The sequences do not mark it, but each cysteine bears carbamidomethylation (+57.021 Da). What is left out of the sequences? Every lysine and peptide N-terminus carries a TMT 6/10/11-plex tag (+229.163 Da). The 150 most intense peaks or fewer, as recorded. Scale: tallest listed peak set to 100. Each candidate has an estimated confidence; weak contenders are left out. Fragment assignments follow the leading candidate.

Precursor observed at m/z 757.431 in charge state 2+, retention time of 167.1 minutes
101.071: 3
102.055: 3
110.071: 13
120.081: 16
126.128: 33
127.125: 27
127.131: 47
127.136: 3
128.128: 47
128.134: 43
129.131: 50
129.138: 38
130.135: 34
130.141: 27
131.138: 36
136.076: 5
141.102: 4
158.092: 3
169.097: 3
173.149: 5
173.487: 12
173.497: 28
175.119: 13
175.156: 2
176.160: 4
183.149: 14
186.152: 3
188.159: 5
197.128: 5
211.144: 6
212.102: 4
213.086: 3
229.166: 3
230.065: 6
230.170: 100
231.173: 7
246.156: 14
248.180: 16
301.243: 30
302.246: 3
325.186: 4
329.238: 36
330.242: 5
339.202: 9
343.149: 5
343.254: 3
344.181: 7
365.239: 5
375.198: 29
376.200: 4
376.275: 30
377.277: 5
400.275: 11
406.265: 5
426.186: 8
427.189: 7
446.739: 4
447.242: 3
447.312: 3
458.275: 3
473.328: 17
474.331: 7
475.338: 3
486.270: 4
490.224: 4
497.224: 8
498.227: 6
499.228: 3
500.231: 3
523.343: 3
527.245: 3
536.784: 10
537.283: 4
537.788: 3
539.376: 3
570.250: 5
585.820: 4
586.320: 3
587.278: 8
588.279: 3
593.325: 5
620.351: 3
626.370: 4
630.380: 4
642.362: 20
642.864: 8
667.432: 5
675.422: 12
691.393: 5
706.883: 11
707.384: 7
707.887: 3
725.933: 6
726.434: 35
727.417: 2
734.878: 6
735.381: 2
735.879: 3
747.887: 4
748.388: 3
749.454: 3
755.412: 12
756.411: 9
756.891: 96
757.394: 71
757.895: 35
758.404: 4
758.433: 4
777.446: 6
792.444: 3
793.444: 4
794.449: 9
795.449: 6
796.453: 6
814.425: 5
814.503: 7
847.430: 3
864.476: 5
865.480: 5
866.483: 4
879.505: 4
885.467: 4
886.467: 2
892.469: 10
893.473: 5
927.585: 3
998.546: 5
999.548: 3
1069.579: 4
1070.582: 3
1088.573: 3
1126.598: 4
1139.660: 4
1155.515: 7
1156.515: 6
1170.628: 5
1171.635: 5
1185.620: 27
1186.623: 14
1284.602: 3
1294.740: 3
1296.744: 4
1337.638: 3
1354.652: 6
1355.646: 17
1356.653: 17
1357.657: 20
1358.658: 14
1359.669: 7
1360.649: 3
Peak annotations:
175.119,y(1) +R
246.156,y(2) +A
375.198,y(3) +E
490.224,y(4) +N(deam)
587.278,y(5) +P
847.430,y(7) +FL
1088.573,y(9) +LQ
1185.620,y(10) +P
329.238,b(1) +V
539.376,b(3) +PL
667.432,b(4) +Q
814.503,b(5) +F
927.585,b(6) +L
1139.660,b(8) +PN(deam)
158.092,y(1)-NH3
570.250,y(5)-NH3
301.243,a(1)
339.202,int PLQ
486.270,int PLQF
101.071,immonium Q
102.055,immonium E
120.081,immonium F
230.170,cleaved tag
126.128,reporter ion
127.125,reporter ion
127.131,reporter ion
127.136,reporter ion
128.128,reporter ion
128.134,reporter ion
129.131,reporter ion
129.138,reporter ion
130.135,reporter ion
130.141,reporter ion
131.138,reporter ion
231.173,cleaved tag 13C
302.246,a(1) 13C
330.242,b(1) 13C
376.200,y(3) 13C
588.279,y(5) 13C
1186.623,y(10) 13C
Match: VPLQFLPN(deam)EAR, probability 0.99
Mods: deamidation on N8
Matched intensity: 45%
Bonds covered: 10 of 10
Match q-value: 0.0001
Observed mass: 1512.847 Da
Stretches of unproven order: none

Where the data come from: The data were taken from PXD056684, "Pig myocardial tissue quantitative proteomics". The sample was taken from Sus scrofa domesticus. Digested with trypsin. Spectra were acquired by HCD fragmentation; the instrument was Orbitrap Fusion.